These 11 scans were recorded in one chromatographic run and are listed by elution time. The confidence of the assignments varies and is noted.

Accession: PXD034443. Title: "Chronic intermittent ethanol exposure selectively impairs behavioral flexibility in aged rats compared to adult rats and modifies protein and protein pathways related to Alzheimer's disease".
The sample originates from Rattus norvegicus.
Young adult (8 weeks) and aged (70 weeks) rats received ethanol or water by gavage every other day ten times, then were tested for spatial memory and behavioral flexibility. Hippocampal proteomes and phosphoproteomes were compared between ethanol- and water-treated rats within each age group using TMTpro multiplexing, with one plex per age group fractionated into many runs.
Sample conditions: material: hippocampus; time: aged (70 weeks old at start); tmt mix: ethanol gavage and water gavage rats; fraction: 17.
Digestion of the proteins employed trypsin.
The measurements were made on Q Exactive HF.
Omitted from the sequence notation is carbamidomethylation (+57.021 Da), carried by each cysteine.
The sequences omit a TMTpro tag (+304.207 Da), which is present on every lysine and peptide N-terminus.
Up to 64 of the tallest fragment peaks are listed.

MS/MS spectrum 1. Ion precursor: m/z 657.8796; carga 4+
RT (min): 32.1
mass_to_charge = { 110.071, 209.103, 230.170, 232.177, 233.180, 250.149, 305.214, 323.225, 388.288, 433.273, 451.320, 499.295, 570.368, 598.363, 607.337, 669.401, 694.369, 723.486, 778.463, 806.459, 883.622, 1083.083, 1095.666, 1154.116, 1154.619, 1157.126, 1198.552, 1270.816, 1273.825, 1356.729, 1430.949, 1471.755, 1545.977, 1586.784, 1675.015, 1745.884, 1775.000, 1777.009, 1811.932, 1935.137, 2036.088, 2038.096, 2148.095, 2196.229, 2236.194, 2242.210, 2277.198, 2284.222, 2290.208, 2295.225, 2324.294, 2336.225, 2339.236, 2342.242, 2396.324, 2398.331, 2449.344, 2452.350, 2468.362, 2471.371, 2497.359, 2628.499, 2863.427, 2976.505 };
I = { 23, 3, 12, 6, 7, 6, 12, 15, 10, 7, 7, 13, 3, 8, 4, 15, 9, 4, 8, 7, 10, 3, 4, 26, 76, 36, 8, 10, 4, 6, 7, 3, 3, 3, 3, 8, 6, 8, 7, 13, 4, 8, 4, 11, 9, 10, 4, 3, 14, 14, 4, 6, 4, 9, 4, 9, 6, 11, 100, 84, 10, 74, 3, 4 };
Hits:
#1 QSSSPYEDKDKK, probability 90%
Elemental formula: C91[13C]28H194N20[15N]8O36; Error: -0.8 ppm; Precursor neutral mass: 2627.489 Da; Order taken from the database: P5-Y6, K9-D10
Fragment annotation:
451.320 → y1
883.622 → y2
1430.949 → y4
1545.977 → y5
1675.015 → y6
1935.137 → y8
2196.229 → y11
433.273 → b1
607.337 → b3
694.369 → b4
1198.552 → b8
1745.884 → b10
2628.499 → precursor
305.214 → whole tag

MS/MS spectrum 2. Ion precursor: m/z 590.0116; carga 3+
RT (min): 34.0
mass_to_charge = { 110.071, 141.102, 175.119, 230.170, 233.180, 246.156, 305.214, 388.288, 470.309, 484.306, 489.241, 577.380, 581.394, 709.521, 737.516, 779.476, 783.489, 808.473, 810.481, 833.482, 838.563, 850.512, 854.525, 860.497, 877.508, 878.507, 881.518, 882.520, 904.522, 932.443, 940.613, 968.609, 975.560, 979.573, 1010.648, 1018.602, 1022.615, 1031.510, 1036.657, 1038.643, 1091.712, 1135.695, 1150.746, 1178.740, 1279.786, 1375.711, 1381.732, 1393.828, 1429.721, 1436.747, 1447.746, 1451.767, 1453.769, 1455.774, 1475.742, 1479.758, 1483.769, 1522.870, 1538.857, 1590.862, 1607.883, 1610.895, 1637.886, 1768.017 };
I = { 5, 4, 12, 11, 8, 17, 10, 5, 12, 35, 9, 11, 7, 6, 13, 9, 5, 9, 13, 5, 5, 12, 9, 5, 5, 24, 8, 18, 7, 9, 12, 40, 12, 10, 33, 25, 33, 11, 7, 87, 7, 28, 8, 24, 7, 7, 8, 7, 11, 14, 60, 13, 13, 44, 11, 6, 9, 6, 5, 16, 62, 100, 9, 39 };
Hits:
#1 KVSNLENEAR, probability 90%
Elemental formula: C63[13C]14H132N18[15N]4O24; Error: -0.4 ppm; Precursor neutral mass: 1767.013 Da; Order taken from the database: S3-L5
Fragment annotation:
175.119 → y1
246.156 → y2
489.241 → y4
932.443 → y8
1031.510 → y9
737.516 → b1
1150.746 → b5
1279.786 → b6
1393.828 → b7
1522.870 → b8
709.521 → a1
1768.017 → precursor
305.214 → whole tag

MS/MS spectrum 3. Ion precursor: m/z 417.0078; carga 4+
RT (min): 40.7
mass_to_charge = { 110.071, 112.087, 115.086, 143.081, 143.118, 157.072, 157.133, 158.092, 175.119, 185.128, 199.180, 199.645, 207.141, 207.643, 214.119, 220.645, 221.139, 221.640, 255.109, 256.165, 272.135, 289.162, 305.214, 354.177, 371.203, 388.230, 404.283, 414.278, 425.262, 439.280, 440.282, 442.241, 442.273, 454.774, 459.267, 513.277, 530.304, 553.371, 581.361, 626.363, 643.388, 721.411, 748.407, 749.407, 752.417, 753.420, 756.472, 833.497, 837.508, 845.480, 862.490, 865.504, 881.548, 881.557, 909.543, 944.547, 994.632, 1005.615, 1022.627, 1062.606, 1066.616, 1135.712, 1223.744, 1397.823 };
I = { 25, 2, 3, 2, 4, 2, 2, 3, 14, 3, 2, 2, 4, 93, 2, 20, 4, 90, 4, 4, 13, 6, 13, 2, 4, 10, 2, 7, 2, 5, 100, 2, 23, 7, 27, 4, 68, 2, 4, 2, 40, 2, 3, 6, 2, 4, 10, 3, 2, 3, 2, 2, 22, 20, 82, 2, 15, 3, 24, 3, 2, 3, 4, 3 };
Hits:
#1 HVGALTQLVGPLR, probability 80%
Precursor neutral mass: 1664.002 Da
Fragment annotation:
175.119 → y1
442.273 → b1
221.640 → b1²⁺
1223.744 → b9
158.092 → y1-NH3
414.278 → a1
110.071 → Imm-H
112.087 → Imm-R-NH3
305.214 → whole tag

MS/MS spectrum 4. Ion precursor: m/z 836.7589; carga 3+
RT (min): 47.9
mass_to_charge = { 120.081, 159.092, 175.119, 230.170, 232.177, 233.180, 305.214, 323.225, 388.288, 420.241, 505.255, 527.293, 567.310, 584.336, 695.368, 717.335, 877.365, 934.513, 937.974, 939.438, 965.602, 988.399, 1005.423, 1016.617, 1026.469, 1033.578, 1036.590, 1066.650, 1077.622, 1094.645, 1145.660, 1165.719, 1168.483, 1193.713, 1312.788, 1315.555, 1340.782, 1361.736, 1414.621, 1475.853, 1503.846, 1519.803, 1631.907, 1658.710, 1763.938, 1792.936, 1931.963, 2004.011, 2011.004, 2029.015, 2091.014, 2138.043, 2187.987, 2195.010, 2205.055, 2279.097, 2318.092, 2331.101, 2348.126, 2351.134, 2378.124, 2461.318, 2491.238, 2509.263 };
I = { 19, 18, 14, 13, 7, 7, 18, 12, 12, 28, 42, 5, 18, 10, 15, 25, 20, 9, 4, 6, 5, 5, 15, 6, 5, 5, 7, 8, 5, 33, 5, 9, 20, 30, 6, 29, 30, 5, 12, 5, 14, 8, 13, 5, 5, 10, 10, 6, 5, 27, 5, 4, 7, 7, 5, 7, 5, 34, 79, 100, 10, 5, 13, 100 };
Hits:
#1 NKNEVFYQCPDQMAR, probability 99%
Elemental formula: C96[13C]14H172N26[15N]4O32S2; Error: +0.1 ppm; Protein match: F-box only protein 3 (Fbxo3, D4ABP9); Organism: Rattus norvegicus; Precursor neutral mass: 2507.255 Da; Order taken from the database: N1-N3, P10-D11, Q12-A14
Fragment annotation:
175.119 → y1
505.255 → y4
717.335 → y6
877.365 → y7
1005.423 → y8
1168.483 → y9
1315.555 → y10
1414.621 → y11
965.602 → b3
1094.645 → b4
1193.713 → b5
1340.782 → b6
1503.846 → b7
1631.907 → b8
2004.011 → b11
988.399 → y8-NH3
1077.622 → b4-NH3
1066.650 → a4
1165.719 → a5
1312.788 → a6
1475.853 → a7
120.081 → Imm-F
305.214 → whole tag

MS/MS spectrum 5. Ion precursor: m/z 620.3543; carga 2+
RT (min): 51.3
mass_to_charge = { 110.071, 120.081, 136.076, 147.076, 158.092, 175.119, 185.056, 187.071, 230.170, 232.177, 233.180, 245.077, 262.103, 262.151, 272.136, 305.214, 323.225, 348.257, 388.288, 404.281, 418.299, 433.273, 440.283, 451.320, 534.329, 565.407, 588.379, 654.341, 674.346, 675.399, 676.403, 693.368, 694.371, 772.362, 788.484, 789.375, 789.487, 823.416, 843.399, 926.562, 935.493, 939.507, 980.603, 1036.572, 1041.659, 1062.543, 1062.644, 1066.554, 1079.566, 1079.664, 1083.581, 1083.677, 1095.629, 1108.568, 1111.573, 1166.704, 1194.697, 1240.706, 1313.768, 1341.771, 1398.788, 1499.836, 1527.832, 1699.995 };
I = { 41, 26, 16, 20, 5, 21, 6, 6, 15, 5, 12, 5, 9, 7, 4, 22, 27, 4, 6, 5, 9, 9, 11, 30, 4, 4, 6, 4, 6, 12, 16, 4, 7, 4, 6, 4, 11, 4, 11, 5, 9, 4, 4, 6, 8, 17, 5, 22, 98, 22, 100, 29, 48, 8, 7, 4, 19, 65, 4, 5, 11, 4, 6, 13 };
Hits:
#1 LEQLYNR, probability 85%
#2 LQEIYNR, probability 5%
Elemental formula: C49[13C]7H91N13[15N]2O16; Error: -0.3 ppm; Precursor neutral mass: 1238.694 Da; Order taken from the database: Y5-N6
Fragment annotation (top candidate):
175.119 → y1
693.368 → y5
418.299 → b1
675.399 → b3
788.484 → b4
158.092 → y1-NH3
272.136 → y2-NH3
136.076 → Imm-Y
305.214 → whole tag

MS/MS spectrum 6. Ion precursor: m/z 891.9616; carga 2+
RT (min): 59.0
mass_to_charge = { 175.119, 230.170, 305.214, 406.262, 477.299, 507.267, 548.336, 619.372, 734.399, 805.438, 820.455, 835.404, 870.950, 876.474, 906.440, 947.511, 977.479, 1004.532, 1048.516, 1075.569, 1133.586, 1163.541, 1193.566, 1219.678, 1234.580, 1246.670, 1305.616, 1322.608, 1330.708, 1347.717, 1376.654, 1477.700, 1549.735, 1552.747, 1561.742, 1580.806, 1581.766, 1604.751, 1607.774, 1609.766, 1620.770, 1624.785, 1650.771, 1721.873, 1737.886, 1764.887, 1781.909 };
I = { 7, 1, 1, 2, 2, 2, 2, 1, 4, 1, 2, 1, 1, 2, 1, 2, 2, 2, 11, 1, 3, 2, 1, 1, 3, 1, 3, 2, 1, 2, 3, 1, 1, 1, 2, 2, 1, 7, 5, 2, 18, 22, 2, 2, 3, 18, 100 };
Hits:
#1 REYYFAITMER, probability 90%
Elemental formula: C75[13C]7H124N18[15N]2O22S; Error: -0.5 ppm; Precursor neutral mass: 1781.909 Da; Order taken from the database: Y3-E10
Fragment annotation:
175.119 → y1
1193.566 → y9
1322.608 → y10
1330.708 → b8-H2O
305.214 → whole tag

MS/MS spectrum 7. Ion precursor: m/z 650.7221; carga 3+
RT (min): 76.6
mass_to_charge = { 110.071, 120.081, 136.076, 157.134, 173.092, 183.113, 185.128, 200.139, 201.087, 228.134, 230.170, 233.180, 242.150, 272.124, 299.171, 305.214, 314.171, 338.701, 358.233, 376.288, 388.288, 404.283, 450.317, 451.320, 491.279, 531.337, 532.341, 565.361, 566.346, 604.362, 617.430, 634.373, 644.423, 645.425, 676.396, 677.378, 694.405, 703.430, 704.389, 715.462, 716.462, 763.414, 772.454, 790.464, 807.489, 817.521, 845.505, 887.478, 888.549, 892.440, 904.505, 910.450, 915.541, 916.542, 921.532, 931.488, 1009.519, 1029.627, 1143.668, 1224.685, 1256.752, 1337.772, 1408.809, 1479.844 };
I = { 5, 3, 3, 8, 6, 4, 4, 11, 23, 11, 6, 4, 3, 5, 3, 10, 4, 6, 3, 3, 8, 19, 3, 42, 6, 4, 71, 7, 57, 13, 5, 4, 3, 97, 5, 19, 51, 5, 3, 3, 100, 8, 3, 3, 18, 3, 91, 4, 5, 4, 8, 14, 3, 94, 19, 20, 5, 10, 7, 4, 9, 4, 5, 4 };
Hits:
#1 VQIAEAINLQDK, probability 99%
Elemental formula: C74[13C]14H150N18[15N]4O26; Error: +0.1 ppm; Protein match: GTPase activating protein and VPS9 domains 1 (Gapvd1, A0A8I5Y674); Organism: Rattus norvegicus; Precursor neutral mass: 1949.144 Da; Order taken from the database: none
Fragment annotation:
451.320 → y1
566.346 → y2
694.405 → y3
807.489 → y4
921.532 → y5
404.283 → b1
532.341 → b2
645.425 → b3
716.462 → b4
845.505 → b5
916.542 → b6
1029.627 → b7
1143.668 → b8
1256.752 → b9
676.396 → y3-H2O
677.378 → y3-NH3
338.701 → y3-H2O²⁺
790.464 → y4-NH3
904.505 → y5-NH3
376.288 → a1
617.430 → a3
888.549 → a6
157.134 → internal-IA-CO
173.092 → internal-AE-CO
185.128 → internal-IA
200.139 → internal-IN-CO
201.087 → internal-AE
228.134 → internal-IN
242.150 → internal-QI
272.124 → internal-AEA
299.171 → internal-AIN
314.171 → internal-IAE
305.214 → whole tag

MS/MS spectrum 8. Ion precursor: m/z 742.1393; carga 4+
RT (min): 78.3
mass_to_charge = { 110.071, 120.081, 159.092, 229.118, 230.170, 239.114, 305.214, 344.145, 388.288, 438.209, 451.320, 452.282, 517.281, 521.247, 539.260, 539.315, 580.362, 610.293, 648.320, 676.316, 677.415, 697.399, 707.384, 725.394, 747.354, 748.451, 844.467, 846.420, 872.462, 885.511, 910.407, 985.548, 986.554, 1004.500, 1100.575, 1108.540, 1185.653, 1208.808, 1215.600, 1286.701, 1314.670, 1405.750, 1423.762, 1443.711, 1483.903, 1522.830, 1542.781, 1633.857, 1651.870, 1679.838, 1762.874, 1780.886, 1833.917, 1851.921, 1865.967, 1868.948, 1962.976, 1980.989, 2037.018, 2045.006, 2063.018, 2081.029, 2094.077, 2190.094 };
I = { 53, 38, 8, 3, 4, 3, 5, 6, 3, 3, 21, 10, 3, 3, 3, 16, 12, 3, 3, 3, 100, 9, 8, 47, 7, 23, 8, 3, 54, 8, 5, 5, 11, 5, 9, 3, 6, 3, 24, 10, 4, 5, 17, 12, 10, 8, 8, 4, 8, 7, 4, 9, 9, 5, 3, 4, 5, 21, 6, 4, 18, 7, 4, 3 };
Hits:
#1 FSWFIDDVEVHTAQTHAPEK, probability 99%
Elemental formula: C124[13C]14H203N29[15N]4O39; Error: +0.5 ppm; Precursor neutral mass: 2964.528 Da; Order taken from the database: none
Fragment annotation:
451.320 → y1
580.362 → y2
677.415 → y3
748.451 → y4
885.511 → y5
986.554 → y6
1185.653 → y8
1286.701 → y9
1423.762 → y10
1522.830 → y11
1651.870 → y12
1865.967 → y14
1980.989 → y15
2094.077 → y16
452.282 → b1
539.315 → b2
725.394 → b3
872.462 → b4
985.548 → b5
1100.575 → b6
1215.600 → b7
1314.670 → b8
1443.711 → b9
1542.781 → b10
1679.838 → b11
1780.886 → b12
1851.921 → b13
2081.029 → b15
1405.750 → y10-H2O
1633.857 → y12-H2O
707.384 → b3-H2O
1762.874 → b12-H2O
1833.917 → b13-H2O
2063.018 → b15-H2O
697.399 → a3
844.467 → a4
229.118 → internal-ID
239.114 → internal-HT
344.145 → internal-IDD
438.209 → internal-HTAQ
110.071 → Imm-H
120.081 → Imm-F
159.092 → Imm-W
305.214 → whole tag

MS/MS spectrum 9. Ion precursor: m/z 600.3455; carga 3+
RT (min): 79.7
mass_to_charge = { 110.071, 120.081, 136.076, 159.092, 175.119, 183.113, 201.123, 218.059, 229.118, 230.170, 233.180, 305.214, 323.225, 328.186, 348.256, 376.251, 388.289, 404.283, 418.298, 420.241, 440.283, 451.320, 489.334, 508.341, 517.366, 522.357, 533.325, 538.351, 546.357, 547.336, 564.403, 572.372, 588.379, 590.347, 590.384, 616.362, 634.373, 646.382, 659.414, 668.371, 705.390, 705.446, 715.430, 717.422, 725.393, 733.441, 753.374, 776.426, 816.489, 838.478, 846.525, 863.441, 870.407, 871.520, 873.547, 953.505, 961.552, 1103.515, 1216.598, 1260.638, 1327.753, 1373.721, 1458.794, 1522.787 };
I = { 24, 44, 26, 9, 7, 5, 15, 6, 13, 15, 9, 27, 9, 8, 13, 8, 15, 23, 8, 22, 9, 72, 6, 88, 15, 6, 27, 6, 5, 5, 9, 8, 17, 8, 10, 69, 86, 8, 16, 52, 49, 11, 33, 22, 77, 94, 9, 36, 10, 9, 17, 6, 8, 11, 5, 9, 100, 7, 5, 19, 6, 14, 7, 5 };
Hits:
#1 DITVLDLGCGK, probability 99%
Elemental formula: C66[13C]14H137N15[15N]4O24S; Error: -0.5 ppm; Protein match: mRNA cap guanine-N(7) methyltransferase (Rnmt, Q5U2U7); Organism: Rattus norvegicus; Precursor neutral mass: 1798.015 Da; Order taken from the database: none
Fragment annotation:
451.320 → y1
508.341 → y2
668.371 → y3
725.393 → y4
838.478 → y5
953.505 → y6
420.241 → b1
533.325 → b2
634.373 → b3
733.441 → b4
846.525 → b5
961.552 → b6
616.362 → b3-H2O
715.430 → b4-H2O
705.446 → a4
183.113 → internal-TV-H2O
201.123 → internal-TV
218.059 → internal-GC
229.118 → internal-LD
328.186 → internal-VLD
305.214 → whole tag

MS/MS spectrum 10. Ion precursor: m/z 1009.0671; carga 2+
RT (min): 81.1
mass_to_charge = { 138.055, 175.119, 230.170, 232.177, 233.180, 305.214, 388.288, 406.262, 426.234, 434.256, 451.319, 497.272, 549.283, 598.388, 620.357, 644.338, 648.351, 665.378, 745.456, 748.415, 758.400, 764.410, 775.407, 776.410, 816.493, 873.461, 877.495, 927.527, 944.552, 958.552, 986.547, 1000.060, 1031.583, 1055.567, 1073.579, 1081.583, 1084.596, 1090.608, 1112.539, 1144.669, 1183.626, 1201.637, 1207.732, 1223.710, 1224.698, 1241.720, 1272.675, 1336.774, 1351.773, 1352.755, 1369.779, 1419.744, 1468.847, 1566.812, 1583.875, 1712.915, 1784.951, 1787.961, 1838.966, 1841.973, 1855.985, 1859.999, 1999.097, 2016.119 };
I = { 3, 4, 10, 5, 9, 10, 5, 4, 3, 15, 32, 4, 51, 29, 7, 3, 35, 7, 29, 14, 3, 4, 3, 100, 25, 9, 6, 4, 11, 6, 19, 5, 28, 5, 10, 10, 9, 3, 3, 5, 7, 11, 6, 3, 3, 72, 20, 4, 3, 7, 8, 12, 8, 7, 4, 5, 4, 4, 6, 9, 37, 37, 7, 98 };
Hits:
#1 EDVQPLSQAFFK, probability 99%
Elemental formula: C81[13C]14H147N17[15N]4O26; Error: +1.0 ppm; Precursor neutral mass: 2016.120 Da; Order taken from the database: none
Fragment annotation:
451.319 → y1
598.388 → y2
745.456 → y3
816.493 → y4
944.552 → y5
1031.583 → y6
1144.669 → y7
1241.720 → y8
1369.779 → y9
1468.847 → y10
1583.875 → y11
434.256 → b1
549.283 → b2
648.351 → b3
776.410 → b4
873.461 → b5
986.547 → b6
1073.579 → b7
1201.637 → b8
1272.675 → b9
1419.744 → b10
1566.812 → b11
927.527 → y5-NH3
1223.710 → y8-H2O
1224.698 → y8-NH3
1351.773 → y9-H2O
1352.755 → y9-NH3
758.400 → b4-H2O
1055.567 → b7-H2O
1183.626 → b8-H2O
406.262 → a1
620.357 → a3
748.415 → a4
958.552 → a6
1000.060 → precursor-H2O²⁺
426.234 → internal-QPLS
497.272 → internal-PLSQA
644.338 → internal-PLSQAF
305.214 → whole tag

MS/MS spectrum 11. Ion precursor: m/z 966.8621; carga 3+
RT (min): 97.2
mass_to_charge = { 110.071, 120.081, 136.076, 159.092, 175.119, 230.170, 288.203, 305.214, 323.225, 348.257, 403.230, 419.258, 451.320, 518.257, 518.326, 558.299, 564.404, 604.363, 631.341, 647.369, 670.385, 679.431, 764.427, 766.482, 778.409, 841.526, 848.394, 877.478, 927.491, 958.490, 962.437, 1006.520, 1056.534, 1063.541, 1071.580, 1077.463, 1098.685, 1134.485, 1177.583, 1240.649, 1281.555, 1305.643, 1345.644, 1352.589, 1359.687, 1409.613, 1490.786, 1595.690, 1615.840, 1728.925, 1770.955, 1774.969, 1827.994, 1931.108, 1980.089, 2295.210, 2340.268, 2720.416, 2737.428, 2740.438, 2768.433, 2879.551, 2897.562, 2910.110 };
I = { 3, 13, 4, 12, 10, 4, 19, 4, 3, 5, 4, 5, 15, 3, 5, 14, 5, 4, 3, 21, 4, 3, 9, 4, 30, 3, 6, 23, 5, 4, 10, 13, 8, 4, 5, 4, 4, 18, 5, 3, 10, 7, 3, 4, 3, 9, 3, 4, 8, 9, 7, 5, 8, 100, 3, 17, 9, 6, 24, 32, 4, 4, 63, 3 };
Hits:
#1 ALDWEREPSVQLVLTALDGGTPAR, probability 90%
Elemental formula: C122[13C]7H209N33[15N]2O40; Error: +2.5 ppm; Protein match: Protocadherin gamma-C3 (Pcdhgc3, I6LBX8); Organism: Rattus norvegicus; Precursor neutral mass: 2897.564 Da; Order taken from the database: A1-D3, W4-E5, R6-Q11, T15-D18, G19-A23
Fragment annotation:
175.119 → y1
558.299 → y6
958.490 → y10
1071.580 → y11
1980.089 → y19
2295.210 → y21
604.363 → b3
1615.840 → b11
1728.925 → b12
1827.994 → b13
348.257 → a1
159.092 → Imm-W
305.214 → whole tag